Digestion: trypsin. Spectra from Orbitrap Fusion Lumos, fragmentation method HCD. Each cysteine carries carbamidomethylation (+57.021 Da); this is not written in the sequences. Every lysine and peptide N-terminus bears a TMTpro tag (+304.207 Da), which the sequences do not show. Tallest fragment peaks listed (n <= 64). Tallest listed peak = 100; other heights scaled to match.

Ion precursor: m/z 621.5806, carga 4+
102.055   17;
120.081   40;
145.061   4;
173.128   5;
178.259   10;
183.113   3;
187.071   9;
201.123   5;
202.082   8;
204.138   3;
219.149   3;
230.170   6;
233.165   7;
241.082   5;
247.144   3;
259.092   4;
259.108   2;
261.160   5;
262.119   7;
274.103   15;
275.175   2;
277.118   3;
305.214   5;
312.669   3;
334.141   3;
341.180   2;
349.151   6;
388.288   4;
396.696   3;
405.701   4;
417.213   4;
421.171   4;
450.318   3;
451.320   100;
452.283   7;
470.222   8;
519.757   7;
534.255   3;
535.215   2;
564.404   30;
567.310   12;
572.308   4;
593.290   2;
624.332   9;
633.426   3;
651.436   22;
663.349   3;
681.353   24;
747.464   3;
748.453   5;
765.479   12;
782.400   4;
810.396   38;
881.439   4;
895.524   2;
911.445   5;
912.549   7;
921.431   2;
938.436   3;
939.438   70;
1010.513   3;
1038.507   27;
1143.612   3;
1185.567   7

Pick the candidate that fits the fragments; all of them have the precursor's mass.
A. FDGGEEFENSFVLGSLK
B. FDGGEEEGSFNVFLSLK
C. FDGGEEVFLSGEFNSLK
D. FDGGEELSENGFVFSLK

Select C (FDGGEEVFLSGEFNSLK). The counts of b and y ions that match are 9 for A, 9 for B, 13 for C and 9 for D.

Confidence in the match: confident
Peak annotations:
102.055,imm. E
120.081,imm. F
145.061,internal-SG
173.128,internal-LS-CO
183.113,internal-LS-H2O
187.071,internal-GE
201.123,internal-LS
202.082,internal-NS
219.149,internal-VF-CO
233.165,internal-FL-CO
241.082,internal-EE-H2O
247.144,internal-VF
259.092,internal-EE
259.108,internal-EF-H2O
261.160,internal-FL
262.119,internal-FN
274.103,internal-SGE
277.118,internal-EF
305.214,whole tag
334.141,internal-GEF
349.151,internal-FNS
421.171,internal-SGEF
451.320,y1
452.283,b1
564.404,y2
567.310,b2
624.332,b3
633.426,y3-H2O
651.436,y3
663.349,b4-H2O
681.353,b4
747.464,y4-H2O
748.453,y4-NH3
765.479,y4
782.400,a5
810.396,b5
895.524,y5-NH3
911.445,a6
912.549,y5
921.431,b6-H2O
939.438,b6
1010.513,a7
1038.507,b7
1185.567,b8